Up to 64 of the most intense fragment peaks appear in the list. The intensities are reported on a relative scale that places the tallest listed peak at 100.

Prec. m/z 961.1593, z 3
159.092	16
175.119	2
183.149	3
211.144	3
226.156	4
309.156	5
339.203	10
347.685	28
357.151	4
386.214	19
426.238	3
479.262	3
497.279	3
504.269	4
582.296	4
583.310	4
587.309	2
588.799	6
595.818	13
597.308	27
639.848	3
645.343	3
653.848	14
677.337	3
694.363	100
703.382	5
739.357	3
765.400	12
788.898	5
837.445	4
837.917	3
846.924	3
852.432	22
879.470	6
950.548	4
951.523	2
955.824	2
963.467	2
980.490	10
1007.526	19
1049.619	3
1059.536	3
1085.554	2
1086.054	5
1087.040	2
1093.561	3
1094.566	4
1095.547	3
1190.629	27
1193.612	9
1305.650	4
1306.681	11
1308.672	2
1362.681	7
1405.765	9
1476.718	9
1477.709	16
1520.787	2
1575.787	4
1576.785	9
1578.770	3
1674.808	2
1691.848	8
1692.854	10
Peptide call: ANGNPKPTVQWLVNGDPLQSAPPNPNR
Confidence: 0.99
Alternatives: none
PTMs: none
Calculated mass: 2880.4631 Da
Precursor error: -2.4 ppm
Cleavages seen: 17 of 26
Neutral mass: 2880.456 Da
Stretches of unproven order: A1-N4, P5-K6, P7-V9, P17-L18, P23-N24, P25-N26
Ion assignments:
175.119: y1
386.214: y3
597.308: y5
694.363: y6
347.685: y6 2+
765.400: y7
852.432: y8
980.490: y9
1190.629: y11
595.818: y11 2+
1305.650: y12
1362.681: y13
1476.718: y14
1575.787: y15
357.151: b4
582.296: b6
879.470: b9
1007.526: b10
504.269: b10 2+
1193.612: b11
1306.681: b12
653.848: b12 2+
1405.765: b13
703.382: b13 2+
1691.848: b16
1094.566: b21 2+
677.337: y6-NH3
963.467: y9-NH3
587.309: y11-NH3 2+
588.799: b11-NH3 2+
645.343: b12-NH3 2+
1674.808: b16-NH3
837.917: b16-NH3 2+
1085.554: b21-H2O 2+
1086.054: b21-NH3 2+
183.149: int(PL-CO)
211.144: int(PL)
226.156: int(PK)
309.156: int(PPN)
339.203: int(PLQ)
426.238: int(PTVQ)
159.092: immonium W
1692.854: b16 iso1

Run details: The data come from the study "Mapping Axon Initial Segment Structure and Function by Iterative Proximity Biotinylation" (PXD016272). The specimen is from Rattus norvegicus. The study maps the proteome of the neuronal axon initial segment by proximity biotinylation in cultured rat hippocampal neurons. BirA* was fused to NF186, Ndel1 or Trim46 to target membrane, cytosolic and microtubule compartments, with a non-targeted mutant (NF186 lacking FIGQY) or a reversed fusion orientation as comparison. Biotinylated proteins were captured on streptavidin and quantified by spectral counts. Experimental condition: strain: Sprague-Dawley; material: primary hippocampal neurons; extract: streptavidin pull-down of biotinylated proteins. Proteolysis: trypsin. For these spectra the fragmentation method was HCD.